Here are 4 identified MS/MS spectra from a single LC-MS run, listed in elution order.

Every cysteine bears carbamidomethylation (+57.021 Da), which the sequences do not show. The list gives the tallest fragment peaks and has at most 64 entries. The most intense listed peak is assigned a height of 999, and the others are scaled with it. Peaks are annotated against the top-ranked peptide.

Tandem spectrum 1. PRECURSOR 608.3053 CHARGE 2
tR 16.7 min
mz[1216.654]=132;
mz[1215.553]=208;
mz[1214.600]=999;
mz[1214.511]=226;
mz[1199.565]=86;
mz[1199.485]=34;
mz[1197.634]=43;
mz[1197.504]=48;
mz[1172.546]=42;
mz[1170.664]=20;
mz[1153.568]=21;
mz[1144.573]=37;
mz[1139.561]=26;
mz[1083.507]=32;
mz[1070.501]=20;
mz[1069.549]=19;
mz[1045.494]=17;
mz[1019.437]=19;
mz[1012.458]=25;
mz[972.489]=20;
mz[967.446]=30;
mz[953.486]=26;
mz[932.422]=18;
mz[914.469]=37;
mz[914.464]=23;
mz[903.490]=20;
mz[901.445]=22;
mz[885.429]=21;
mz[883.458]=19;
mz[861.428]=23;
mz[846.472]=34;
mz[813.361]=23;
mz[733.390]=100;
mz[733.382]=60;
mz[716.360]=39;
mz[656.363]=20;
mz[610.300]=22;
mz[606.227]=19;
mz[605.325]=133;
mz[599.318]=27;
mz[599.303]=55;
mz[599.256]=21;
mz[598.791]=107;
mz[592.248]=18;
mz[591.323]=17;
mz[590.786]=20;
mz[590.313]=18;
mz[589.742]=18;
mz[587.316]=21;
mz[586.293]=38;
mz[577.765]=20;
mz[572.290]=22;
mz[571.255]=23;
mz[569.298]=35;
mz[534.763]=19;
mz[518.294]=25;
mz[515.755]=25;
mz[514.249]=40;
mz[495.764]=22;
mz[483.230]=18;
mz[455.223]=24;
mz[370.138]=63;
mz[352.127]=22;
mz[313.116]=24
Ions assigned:
313.116  b3
352.127  b4-H2O
370.138  b4
495.764  y9²⁺
518.294  y4
587.316  y5-H2O
599.303  p-H2O²⁺
605.325  y5
716.360  y6-NH3
733.382  y6
846.472  y7
903.490  y8
Candidates:
1. (pyro)-QNSGLQSENKK (90%)
Precursor error: +5.7 ppm
Backbone bonds with an ion: 6 of 10
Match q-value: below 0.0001
Source protein: Clp protease ClpP (D1632_15465, A0A3M7LBQ8)

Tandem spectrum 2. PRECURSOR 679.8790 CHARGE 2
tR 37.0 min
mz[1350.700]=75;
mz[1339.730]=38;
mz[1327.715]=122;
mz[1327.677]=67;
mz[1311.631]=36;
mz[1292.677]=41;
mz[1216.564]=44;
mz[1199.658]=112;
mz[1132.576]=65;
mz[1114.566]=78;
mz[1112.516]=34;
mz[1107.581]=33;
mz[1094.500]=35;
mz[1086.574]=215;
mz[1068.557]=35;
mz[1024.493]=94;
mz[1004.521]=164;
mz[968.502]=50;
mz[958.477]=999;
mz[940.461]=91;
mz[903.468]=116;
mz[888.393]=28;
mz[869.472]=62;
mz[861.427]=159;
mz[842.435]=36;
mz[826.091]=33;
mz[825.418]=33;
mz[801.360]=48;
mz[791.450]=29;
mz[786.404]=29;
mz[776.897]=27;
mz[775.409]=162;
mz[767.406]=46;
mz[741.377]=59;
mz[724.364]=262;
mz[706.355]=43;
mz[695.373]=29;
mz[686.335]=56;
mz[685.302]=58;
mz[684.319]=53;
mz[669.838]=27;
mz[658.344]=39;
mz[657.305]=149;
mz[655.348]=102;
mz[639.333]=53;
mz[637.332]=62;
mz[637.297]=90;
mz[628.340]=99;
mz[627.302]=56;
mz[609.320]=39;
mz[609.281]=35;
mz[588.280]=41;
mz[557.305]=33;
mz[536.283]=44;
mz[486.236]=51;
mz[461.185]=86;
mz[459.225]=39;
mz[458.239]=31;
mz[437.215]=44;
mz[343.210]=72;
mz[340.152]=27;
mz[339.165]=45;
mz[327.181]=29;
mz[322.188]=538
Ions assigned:
343.210  y3
458.239  y4
557.305  y5
628.340  y6
775.409  y7
903.468  y8
1004.521  y9
1114.566  y10-H2O
1132.576  y10
Candidates:
1. ILQTQFAVDPAR (90%)
Precursor error: +5.9 ppm
Backbone bonds with an ion: 8 of 11
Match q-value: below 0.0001

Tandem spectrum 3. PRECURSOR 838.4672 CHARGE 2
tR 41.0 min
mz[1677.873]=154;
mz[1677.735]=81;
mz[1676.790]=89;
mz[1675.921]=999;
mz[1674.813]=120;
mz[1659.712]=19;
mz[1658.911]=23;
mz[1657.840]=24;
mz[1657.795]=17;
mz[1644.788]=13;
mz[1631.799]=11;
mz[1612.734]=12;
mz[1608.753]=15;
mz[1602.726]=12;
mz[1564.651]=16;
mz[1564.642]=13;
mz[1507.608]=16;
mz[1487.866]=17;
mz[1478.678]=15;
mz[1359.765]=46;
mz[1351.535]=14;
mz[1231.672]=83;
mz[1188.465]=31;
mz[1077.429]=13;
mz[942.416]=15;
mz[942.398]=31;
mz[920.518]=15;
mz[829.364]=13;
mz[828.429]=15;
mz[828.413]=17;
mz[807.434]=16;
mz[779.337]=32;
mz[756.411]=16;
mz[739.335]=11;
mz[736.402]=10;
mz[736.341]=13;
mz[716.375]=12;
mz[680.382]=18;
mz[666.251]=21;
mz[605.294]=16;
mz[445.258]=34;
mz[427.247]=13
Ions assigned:
427.247  b4-H2O
445.258  b4
680.382  y12²⁺
736.402  y6
756.411  b7
807.434  y7
920.518  y8
1231.672  y11
1359.765  y12
1487.866  y13
1675.921  p
Candidates:
1. MGKKPVDLAEIFTAR (90%)
Precursor error: +4.3 ppm
Backbone bonds with an ion: 6 of 14
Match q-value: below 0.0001
Looks chimeric with: LGVGYDMYLDDM(ox)NR, charge 2, m/z 839.37; its peaks: b6 605.294, y5 666.251, y6 779.337, y7 942.398, y9 1188.465, y10 1351.535, y13 1564.642

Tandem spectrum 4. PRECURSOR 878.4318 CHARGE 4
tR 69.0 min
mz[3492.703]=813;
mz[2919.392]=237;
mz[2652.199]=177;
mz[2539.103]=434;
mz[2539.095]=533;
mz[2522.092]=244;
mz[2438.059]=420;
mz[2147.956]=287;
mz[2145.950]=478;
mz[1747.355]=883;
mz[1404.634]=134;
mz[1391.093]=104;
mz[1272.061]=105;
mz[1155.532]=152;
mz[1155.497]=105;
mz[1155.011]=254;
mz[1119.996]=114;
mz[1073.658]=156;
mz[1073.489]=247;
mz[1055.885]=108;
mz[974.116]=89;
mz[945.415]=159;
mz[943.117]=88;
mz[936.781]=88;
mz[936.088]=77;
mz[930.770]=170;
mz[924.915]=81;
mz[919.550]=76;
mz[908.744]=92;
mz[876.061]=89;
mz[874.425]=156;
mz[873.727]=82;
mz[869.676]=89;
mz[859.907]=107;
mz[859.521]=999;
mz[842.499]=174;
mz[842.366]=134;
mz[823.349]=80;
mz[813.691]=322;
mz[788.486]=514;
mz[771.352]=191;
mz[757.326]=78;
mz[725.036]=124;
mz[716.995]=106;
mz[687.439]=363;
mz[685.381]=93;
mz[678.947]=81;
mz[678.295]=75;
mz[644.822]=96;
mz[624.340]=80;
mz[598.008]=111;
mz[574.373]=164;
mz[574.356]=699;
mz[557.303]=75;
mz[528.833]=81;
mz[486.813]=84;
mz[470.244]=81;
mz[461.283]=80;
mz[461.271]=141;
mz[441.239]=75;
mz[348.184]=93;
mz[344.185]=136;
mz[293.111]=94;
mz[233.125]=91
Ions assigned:
293.111  internal-YE
348.184  y3
461.271  y4
486.813  y9²⁺
574.356  y5
678.295  b19³⁺
687.439  y6
757.326  b14-H2O²⁺
788.486  y7
842.499  y8-NH3
859.521  y8
1073.489  b20²⁺
1073.658  y10
1155.011  b21²⁺
2145.950  b20
2438.059  b22
2522.092  b23-NH3
2539.103  b23
2652.199  b24
2919.392  b27-H2O
Candidates:
1. SGGDYSDFKTEESKSVEADLYETLATLLLNSK (90%)
Precursor error: +1.2 ppm
Backbone bonds with an ion: 11 of 31
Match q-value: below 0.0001

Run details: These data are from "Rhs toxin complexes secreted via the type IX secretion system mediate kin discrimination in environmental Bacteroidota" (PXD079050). This sample is of Chryseobacterium nematophagum origin. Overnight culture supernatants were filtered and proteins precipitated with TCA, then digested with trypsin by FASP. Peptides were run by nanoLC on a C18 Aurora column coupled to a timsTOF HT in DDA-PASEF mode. Conditions of this sample: material: culture supernatant (secreted proteins); time: overnight culture; extract: TCA precipitation. Enzymatic digestion was performed using trypsin. MS/MS acquired on timsTOF HT.